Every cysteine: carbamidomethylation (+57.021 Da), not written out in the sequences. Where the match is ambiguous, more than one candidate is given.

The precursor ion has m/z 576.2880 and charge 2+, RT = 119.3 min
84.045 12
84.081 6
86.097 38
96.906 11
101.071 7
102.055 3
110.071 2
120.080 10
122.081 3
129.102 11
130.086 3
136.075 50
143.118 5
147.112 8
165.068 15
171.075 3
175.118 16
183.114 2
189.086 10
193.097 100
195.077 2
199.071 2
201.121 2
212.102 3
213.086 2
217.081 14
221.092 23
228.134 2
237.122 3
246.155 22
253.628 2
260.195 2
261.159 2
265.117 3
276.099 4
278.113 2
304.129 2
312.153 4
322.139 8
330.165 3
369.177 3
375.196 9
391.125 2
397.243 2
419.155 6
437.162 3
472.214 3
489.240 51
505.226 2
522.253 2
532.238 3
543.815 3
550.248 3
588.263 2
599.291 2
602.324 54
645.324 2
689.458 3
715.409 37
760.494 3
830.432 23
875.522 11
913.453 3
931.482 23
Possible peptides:
1. GYTDLLNEAR: 99%
Chemical formula: C49H78N14O18
Theoretical neutral mass: 1150.5619 Da
Precursor mass error: -0.4 ppm
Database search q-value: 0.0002
Measured neutral mass: 1150.561 Da
Annotation:
84.045  immonium E-H2O
86.097  immonium L/I
102.055  immonium E
136.075  immonium Y
175.118  y1
189.086  int. TD-CO
193.097  a2
199.071  int. TD-H2O
217.081  int. TD
221.092  b2
228.134  int. LN
237.122  int. YT-CO
246.155  y2
265.117  int. YT
304.129  b3-H2O
312.153  int. TDL-H2O
322.139  b3
330.165  int. TDL
375.196  y3
419.155  b4-H2O
437.162  b4
472.214  y4-NH3
489.240  y4
522.253  a5
532.238  b5-H2O
550.248  b5
602.324  y5
645.324  b6-H2O
715.409  y6
830.432  y7
931.482  y8

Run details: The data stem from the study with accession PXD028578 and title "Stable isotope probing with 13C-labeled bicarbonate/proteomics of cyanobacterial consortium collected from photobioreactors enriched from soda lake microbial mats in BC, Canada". The sample is from Phormidium sp. OSCR. Cell pellets lysed in SDT buffer with bead beating and heating; FASP tryptic digestion; nanoLC on 50 cm PepMap C18 column, 260 min gradient, Q Exactive Plus Orbitrap; 13C/12C of peptides by Calis-p. Conditions of this sample: material: cell pellet; treatment: 13C-bicarbonate (2% 13C); setting: stirred photobioreactor, 16:8 h light:dark. Digestion of the proteins employed trypsin. How were the ions fragmented? By HCD.